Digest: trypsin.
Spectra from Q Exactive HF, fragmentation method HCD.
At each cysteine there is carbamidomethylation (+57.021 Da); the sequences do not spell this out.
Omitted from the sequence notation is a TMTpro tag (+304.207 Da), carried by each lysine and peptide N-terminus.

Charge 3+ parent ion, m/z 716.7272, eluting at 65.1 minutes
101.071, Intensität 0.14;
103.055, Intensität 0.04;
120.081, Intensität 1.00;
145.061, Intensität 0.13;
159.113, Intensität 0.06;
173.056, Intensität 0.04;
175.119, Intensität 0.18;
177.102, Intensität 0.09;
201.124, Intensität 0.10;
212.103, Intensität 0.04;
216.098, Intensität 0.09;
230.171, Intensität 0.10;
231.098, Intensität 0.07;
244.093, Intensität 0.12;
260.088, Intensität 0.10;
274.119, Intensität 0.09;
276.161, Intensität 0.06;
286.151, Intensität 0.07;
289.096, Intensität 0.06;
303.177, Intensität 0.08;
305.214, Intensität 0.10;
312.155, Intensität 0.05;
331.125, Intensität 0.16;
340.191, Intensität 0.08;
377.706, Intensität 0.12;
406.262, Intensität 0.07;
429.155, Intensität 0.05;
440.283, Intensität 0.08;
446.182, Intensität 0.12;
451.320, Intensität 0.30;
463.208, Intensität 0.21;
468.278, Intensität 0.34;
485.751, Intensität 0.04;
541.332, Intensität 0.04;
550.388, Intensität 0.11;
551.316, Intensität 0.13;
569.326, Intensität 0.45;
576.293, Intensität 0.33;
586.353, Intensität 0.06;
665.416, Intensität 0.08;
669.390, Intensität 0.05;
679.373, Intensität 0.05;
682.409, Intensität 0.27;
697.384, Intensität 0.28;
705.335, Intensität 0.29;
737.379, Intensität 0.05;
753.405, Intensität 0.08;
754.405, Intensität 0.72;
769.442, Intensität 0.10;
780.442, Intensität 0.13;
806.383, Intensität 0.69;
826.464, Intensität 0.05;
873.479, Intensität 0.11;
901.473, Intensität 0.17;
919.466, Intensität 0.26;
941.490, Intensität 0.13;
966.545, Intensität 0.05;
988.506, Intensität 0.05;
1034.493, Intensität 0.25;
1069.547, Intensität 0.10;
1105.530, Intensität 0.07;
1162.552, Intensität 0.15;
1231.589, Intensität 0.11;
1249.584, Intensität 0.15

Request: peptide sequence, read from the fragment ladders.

Precursor at m/z 716.7272 and 3+, hence neutral mass 2147.160 Da.

With water plus a proton (19.018) as the starting point, the y ladder from the C-terminus reads:
y1 451.320: +432.302 = K(+304.21)
y2 550.388: +99.068 = V
y3 665.416: +115.028 = D
y4 780.442: +115.026 = D
y6 966.545: +186.103 = a gap (could be S + V, in either order)
Delta (MH+ - last y): 1181.62 = an open gap

For the b series, read from the N-terminus and start from a proton (1.007):
b1 406.262: +405.255 = T with the terminal +304.21
b2 569.326: +163.064 = Y
b3 682.409: +113.083 = L/I
b4 769.442: +87.033 = S
b5 826.464: +57.022 = G
b6 941.490: +115.026 = D
b7 1069.547: +128.057 = Q

From b 1069.547, y 966.545 and the neutral mass: 113.08 = L/I

What the steps support is TYLSGDQL<gap 186.103>DDVK; they leave the rest open. Any L could be I.

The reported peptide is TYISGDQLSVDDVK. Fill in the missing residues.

SV accounts for the 186.103 gap (calc. 186.100).
Total: 2147.161 Da calculated, 2147.160 Da from the precursor.

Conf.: 99%
Fragment ions: 101.071 = imm Q, 260.088 = SGD internal, 305.214 = tag ion, 406.262 = b1, 451.320 = y1, 541.332 = a2, 550.388 = y2, 551.316 = b2-H2O, 569.326 = b2, 665.416 = y3, 682.409 = b3, 769.442 = b4, 780.442 = y4, 826.464 = b5, 941.490 = b6, 966.545 = y6, 1069.547 = b7
Probable co-eluting peptide: YTQGFSGADITEICQR, 3+, precursor 717.36. Ions: 175.119 = y1, 303.177 = y2, 463.208 = y3, 576.293 = y4, 697.384 = b3, 705.335 = y5, 754.405 = b4, 806.383 = y6, 901.473 = b5, 919.466 = y7, 988.506 = b6, 1034.493 = y8, 1105.530 = y9, 1162.552 = y10, 1231.589 = b9, 1249.584 = y11